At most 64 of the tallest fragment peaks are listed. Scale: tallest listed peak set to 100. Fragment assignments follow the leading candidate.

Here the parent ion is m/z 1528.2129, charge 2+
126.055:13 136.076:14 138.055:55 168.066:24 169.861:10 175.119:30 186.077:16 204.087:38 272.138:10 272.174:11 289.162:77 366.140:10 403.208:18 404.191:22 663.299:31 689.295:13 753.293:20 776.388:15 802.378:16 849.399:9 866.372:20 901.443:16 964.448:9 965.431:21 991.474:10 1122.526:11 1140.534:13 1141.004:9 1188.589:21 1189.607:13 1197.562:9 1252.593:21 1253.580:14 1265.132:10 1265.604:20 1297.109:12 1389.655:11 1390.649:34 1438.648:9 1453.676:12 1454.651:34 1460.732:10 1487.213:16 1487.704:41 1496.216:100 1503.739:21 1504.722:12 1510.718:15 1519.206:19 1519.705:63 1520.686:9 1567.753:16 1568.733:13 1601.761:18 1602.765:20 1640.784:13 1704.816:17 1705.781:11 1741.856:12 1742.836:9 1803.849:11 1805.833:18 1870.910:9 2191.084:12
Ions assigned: 1496.216 p-CH4SO++; 289.162 y2; 1519.705 p-NH3++; 1390.649 y13-CH4SO; 1454.651 y13; 663.299 b6; 175.119 y1; 404.191 y3; 1188.589 y11-CH4SO; 1252.593 y11; 1503.739 y14-CH4SO; 965.431 y8; 866.372 y7; 753.293 y6; 1602.765 b14 13C; 1519.206 p-H2O++; 1805.833 y16; 1601.761 b14; 1704.816 y15; 1567.753 y14; 901.443 y8-CH4SO; 802.378 y7-CH4SO; 776.388 b7; 136.076 immonium Y; 1140.534 y20++; 1741.856 y16-CH4SO; 1297.109 y23++; 1122.526 b10; 1803.849 b16; 991.474 b9; 272.138 y2-NH3
Best candidate: ALYDAELSQMQTHISDTSVVLSM(ox)DN(deam)NR
Conf.: very likely
Calculated monoisotopic mass: 3054.3910 Da; Precursor error: +6.6 ppm; Matched intensity: 60%; Bond coverage: 16 of 26; Stretches of unproven order: A1-D4, A5-E6, S8-Q9, S15-D16, T17-V19, S22-D24

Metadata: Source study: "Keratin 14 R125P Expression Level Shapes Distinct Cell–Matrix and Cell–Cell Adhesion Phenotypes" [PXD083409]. Organism: Homo sapiens. Experimental condition: material: integrin adhesion complexes from keratinocytes; time: 72 h culture; extract: DTBP-crosslinked integrin adhesion complex isolation, in-gel trypsin digestion. The peptides come from proteins digested with trypsin. The mass spectrometer was Q Exactive HF.